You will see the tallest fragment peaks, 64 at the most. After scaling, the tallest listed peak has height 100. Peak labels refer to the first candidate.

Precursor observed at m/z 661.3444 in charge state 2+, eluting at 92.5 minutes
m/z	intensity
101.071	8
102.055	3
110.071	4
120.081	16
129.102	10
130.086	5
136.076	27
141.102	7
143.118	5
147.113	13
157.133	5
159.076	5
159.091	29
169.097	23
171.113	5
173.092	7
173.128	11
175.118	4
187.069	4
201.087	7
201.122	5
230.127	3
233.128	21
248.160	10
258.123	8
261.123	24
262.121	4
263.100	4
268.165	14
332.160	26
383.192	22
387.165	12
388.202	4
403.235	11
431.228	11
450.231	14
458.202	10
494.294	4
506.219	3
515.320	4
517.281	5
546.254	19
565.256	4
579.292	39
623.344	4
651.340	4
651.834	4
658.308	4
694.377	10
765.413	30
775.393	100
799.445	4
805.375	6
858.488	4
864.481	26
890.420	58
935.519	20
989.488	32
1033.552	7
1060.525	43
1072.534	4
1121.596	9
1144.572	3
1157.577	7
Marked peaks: 147.113 is y1 +K, 494.294 is y4 +YAI, 623.344 is y5 +E, 694.377 is y6 +A, 765.413 is y7 +A, 864.481 is y8 +V, 935.519 is y9 +A, 1121.596 is y10 +W, 201.087 is b2 +AE, 387.165 is b3 +W, 458.202 is b4 +A, 129.102 is y1-H2O, 130.086 is y1-NH3, 173.092 is a2, 102.055 is imm(E), 136.076 is imm(Y), 159.091 is imm(W)
Assignment: AEWAVAAEYAIK
Probability: 0.99
Calculated monoisotopic mass: 1320.6714 Da; Mass error: +2.2 ppm; Intensity explained: 26%; Cleavages seen: 8 of 11; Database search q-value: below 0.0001

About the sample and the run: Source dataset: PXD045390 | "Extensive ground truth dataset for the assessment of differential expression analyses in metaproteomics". The protease used was trypsin. Data were collected with HCD fragmentation on Orbitrap Exploris 480.